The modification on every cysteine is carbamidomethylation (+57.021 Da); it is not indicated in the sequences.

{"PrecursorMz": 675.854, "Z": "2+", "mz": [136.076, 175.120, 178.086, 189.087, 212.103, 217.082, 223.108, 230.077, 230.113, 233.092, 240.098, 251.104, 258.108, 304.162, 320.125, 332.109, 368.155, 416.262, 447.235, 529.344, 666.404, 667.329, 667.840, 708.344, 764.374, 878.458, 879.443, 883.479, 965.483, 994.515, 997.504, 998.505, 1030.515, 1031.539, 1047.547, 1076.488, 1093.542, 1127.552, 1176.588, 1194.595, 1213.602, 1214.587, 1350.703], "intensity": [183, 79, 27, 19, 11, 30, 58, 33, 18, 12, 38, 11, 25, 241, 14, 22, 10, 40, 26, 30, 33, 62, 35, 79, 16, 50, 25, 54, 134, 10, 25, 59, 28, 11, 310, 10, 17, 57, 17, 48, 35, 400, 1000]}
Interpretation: RAEYLLSVDER (very likely)
Mods: none
Formula: C58H95N17O20
Calculated monoisotopic mass: 1349.6939 Da
Share of listed intensity explained: 56%
Backbone bonds with an ion: 4 of 10
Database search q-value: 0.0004
Residues the ladder does not order: A2-E3, Y4-D9
Annotation: y1 +R (175.120); y2 +E (304.162); y8 (994.515); y10 +AE (1194.595); b9 (1047.547); b10 +E (1176.588); b9-17 (1030.515); prec (1350.703); imm(Y) (136.076)

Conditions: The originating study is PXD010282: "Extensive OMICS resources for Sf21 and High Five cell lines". Species in the dataset: Spodoptera frugiperda and Trichoplusia ni. Recorded for this sample: strain: High Five; material: cells; extract: tryptic peptides, high pH reversed-phase prefractionated; method: MaxQuant Andromeda peak list, HCD FTMS. The digest was prepared with trypsin. Fragments with a clear isotope pattern were recalculated as singly charged ions.